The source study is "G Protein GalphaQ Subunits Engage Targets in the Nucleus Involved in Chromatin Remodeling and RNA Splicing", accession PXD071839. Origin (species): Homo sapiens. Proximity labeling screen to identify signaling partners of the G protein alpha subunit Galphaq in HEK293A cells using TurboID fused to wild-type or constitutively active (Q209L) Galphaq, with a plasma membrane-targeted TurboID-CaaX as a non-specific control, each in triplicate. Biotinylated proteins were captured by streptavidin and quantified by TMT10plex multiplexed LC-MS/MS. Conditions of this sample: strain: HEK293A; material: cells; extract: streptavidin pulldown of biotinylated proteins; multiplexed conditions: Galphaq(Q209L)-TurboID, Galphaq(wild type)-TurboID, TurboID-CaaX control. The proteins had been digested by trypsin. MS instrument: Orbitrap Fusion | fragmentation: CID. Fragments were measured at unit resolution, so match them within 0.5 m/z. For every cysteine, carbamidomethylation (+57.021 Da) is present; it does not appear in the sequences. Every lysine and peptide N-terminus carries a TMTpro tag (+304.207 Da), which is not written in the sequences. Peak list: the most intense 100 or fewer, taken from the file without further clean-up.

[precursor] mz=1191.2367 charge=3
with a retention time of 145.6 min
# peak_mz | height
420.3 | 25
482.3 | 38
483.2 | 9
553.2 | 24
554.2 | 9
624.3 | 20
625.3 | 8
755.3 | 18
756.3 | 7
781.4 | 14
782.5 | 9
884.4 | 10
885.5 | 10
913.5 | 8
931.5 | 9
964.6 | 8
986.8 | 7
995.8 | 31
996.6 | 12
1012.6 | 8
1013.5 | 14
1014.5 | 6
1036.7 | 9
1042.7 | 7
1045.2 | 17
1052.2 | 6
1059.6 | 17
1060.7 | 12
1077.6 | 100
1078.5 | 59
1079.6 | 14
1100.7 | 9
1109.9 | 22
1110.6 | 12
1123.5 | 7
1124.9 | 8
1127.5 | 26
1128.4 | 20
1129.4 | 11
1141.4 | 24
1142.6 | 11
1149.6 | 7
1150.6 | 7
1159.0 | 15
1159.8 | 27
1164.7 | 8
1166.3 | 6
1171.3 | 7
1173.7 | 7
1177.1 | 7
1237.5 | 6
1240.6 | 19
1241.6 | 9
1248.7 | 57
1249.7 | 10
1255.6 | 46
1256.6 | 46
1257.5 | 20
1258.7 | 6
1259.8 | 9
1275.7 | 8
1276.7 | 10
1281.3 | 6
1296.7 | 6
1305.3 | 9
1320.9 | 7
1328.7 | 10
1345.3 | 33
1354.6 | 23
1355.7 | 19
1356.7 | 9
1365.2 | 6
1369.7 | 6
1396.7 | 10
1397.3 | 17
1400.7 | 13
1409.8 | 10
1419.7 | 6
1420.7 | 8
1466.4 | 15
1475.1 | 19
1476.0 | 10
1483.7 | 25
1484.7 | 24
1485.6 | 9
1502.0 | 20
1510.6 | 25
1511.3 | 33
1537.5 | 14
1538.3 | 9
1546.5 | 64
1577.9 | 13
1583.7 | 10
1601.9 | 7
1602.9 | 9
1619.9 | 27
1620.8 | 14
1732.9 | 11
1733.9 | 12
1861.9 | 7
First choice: DPN(deam)GTSSLPTGSSLLQEVEVQNEEMAAFCR
Chance of being right: 0.85
PTMs: deamidation on N3 | Calculated mass: 3570.6779 Da | Error: +2.9 ppm | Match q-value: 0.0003 | From protein: Phosphatidylinositol 4-phosphate 3-kinase C2 domain-containing subunit alpha (PIK3C2A, O00443) | Residues: 357-386 | Observed mass: 3570.688 Da | Order not fixed by the main ion series: P2-S7, P9-T10, G11-S12, S13-L14, Q16-E17, F28-R30
Assigned peaks: b1 (420.3), y3 (482.3), y3 isotope (483.2), y4 (553.2), y4 isotope (554.2), y5 (624.3), y5 isotope (625.3), y6 (755.3), y6 isotope (756.3), y7 (884.4), b7 (964.6), b17-H2O++ (986.8), b17++ (995.8), y8 (1013.5), y8 isotope (1014.5), b18++ (1045.2), b8-H2O (1059.6), b8-H2O isotope (1060.7), b8 (1077.6), b8 isotope (1078.5), b19-H2O++ (1100.7), b19++ (1109.9), y9 (1127.5), y9 isotope (1128.4), b20++ (1159.0), y10-H2O (1237.5), y10 (1255.6), b10 (1275.7), y11 (1354.6), y11 isotope (1355.7), b12 (1419.7), b25++ (1475.1), y12 (1483.7), y12 isotope (1484.7), b26++ (1510.6), b14-H2O (1601.9), b14-NH3 (1602.9), b14 (1619.9), b14 isotope (1620.8), b15 (1732.9), b15 isotope (1733.9)